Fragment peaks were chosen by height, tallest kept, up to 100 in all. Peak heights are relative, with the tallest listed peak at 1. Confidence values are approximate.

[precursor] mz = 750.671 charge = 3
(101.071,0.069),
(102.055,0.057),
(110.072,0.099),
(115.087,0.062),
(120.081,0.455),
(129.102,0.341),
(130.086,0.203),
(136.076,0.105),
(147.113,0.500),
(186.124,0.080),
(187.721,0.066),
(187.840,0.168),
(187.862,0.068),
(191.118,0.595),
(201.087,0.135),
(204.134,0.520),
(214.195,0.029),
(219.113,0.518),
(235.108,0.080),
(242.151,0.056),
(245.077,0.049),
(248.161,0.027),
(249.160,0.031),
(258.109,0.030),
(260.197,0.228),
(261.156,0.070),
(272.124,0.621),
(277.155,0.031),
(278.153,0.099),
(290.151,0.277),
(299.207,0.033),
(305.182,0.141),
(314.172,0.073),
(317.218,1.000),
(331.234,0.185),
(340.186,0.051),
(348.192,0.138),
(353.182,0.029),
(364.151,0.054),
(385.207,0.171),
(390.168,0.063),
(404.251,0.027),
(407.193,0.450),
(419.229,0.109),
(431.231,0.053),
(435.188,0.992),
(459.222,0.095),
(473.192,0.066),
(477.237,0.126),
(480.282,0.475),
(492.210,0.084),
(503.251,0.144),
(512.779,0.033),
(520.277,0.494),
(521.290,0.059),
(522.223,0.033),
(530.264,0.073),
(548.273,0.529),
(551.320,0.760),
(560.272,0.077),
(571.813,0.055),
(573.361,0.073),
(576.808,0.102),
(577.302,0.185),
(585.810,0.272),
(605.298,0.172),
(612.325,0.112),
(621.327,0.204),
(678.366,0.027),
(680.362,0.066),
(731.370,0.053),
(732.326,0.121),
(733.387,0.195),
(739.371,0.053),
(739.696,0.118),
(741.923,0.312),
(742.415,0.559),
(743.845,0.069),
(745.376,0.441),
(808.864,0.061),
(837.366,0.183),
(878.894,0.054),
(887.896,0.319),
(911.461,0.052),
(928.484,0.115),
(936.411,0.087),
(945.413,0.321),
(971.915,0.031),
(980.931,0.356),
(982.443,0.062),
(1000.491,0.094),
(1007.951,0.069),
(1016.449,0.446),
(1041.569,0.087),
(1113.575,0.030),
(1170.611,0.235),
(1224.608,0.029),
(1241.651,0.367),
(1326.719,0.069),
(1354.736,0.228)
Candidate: AFAADTGMNRSQSEYCNVGTK
Confidence in the match: high
Alternative assignments: n/a
Chemical formula: C92H144N28O34S2 | Calculated monoisotopic mass: 2248.9841 Da | Intensity explained: 28% | Bonds covered: 10 of 20 | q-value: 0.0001 | Protein's organism: Mus musculus
Marked peaks:
191.118,a2
219.113,b2
147.113,y1
120.081,imm(F)
1016.449,y19^2+
980.931,y18^2+
129.102,y1-H2O
945.413,y17^2+
887.896,y16^2+
290.151,b3
130.086,y1-NH3
837.366,y15^2+
305.182,y3
136.076,imm(Y)
936.411,y17-H2O^2+
492.210,y9-NH3^2+
101.071,imm(Q)
808.864,y14^2+
102.055,imm(E)
878.894,y16-H2O^2+
258.109,internal-AAD
248.161,y2
404.251,y4
Likely co-fragmented peptide: QLQARTTELEALK [z=2] - b2 242.151, y2 260.197, y3 331.234, y5 573.361, b8 928.484, b9 1041.569, b10 1170.611, b11 1241.651, b12 1354.736

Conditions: Source species: Mus musculus. Experimental condition: strain: C57BL/10J; extract: SDS lysate, MED FASP LysC and trypsin digest. The sample was digested using trypsin. How were the spectra acquired? On Q Exactive HF, using HCD.